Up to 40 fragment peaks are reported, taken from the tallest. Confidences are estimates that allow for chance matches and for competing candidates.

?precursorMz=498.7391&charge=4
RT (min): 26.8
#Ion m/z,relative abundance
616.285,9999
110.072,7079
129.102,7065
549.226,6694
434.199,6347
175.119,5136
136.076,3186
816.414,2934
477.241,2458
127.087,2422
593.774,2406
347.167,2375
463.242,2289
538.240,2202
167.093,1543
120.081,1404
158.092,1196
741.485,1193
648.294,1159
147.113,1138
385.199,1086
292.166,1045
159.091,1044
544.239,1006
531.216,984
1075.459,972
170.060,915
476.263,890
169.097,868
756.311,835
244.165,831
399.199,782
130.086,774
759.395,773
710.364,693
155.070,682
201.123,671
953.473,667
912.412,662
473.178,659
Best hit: [+57.0215]-VYRPWGHYDLVDSGDR
ID confidence: moderate
Annotated peaks: 110.072 [imm(H)]; 129.102 [a1]; 136.076 [imm(Y)]; 158.092 [y1-NH3]; 159.091 [imm(W)]; 175.119 [y1]; 292.166 [a2]; 347.167 [y3]; 434.199 [y4]; 473.178 [internal-GHYD]; 476.263 [b3]; 477.241 [b7++]; 531.216 [y5-H2O]; 549.226 [y5]; 616.285 [b9++]; 648.294 [y6]; 756.311 [internal-PWGHYD]; 759.395 [b5]; 816.414 [b6]; 953.473 [b7]

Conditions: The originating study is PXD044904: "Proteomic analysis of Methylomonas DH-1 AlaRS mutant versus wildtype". Sample: Methylomonas sp. Sample conditions: strain: DH-1; material: cells; medium: nitrate mineral salts medium with 20% methane. Digestion of the proteins employed trypsin. Precursors were fragmented using HCD; instrument: Q Exactive Plus.